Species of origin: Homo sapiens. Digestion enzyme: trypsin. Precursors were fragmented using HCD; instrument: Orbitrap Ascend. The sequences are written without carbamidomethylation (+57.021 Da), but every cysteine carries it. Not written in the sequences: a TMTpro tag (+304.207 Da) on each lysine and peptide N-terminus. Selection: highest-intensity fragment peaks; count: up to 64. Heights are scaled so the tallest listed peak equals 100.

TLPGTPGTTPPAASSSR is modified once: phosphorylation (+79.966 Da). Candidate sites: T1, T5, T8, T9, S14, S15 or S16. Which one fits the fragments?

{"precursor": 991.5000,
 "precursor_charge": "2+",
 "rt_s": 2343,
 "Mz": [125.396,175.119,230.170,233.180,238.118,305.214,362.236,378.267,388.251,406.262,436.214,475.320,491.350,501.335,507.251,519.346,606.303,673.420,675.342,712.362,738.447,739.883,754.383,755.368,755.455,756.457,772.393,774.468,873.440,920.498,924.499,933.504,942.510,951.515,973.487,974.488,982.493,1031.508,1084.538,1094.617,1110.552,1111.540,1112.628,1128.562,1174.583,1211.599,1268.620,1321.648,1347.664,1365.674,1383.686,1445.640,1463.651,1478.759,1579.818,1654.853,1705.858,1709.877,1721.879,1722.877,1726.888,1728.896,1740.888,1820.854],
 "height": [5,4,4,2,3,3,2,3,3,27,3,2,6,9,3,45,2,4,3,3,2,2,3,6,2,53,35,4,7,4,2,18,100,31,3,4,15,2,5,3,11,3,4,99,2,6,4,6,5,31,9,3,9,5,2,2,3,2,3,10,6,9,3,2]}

It sits on T5: TLPGT(ph)PGTTPPAASSSR. The observation of y10+ at 974.488, y11+ at 1031.508 and y12+ at 1128.562 is consistent with T5 and inconsistent with T8. Putting the modification on T5 matches b1+ at 406.262, b2+ at 519.346 and y15+ at 1463.651; putting it on T1 does not. y9+ at 873.440, y10+ at 974.488 and y12+ at 1128.562 can be explained by T5 but not by T9.

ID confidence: 99%
Annotation: 175.119 is y1+ | 305.214 is whole tag | 378.267 is a1+ | 406.262 is b1+ | 436.214 is y4+ | 491.350 is a2+ | 501.335 is b2-H2O+ | 507.251 is y5+ | 519.346 is b2+ | 606.303 is y13-H3PO4++ | 673.420 is b4+ | 675.342 is y7+ | 739.883 is y16-H3PO4++ | 754.383 is y8-H2O+ | 755.368 is y8-NH3+ | 756.457 is b5-H3PO4+ | 772.393 is y8+ | 873.440 is y9+ | 942.510 is precursor-H3PO4++ | 974.488 is y10+ | 982.493 is precursor-H2O++ | 1031.508 is y11+ | 1110.552 is y12-H2O+ | 1111.540 is y12-NH3+ | 1112.628 is b9-H3PO4+ | 1128.562 is y12+ | 1211.599 is y13-H3PO4+ | 1268.620 is y14-H3PO4+ | 1365.674 is y15-H3PO4+ | 1445.640 is y15-H2O+ | 1463.651 is y15+ | 1478.759 is y16-H3PO4+